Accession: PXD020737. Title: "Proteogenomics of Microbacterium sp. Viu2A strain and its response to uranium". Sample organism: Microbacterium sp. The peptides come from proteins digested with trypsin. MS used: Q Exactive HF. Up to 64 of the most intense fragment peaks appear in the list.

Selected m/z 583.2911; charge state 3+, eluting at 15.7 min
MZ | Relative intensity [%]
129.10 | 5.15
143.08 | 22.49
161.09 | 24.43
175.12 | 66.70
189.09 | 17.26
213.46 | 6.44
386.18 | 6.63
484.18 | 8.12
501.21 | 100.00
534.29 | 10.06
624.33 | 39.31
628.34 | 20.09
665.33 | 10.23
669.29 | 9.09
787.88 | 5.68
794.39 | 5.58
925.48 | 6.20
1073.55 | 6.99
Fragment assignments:
| m/z | ion |
|---|---|
| 175.12 | y(1) |
| 628.34 | y(6) |
| 624.33 | y(12)(2+) |
| 386.18 | b(3) |
| 501.21 | b(4) |
| 669.29 | b(6) |
| 925.48 | y(9)-NH3 |
| 484.18 | b(4)-NH3 |
Sequence: RNDDPAHASRPGAIDR
How sure: 90%
Not ruled out: none in contention
PTMs: none
Chemical formula: C70H114N28O25
Theoretical neutral mass: 1746.8510 Da
Explained intensity: 69%
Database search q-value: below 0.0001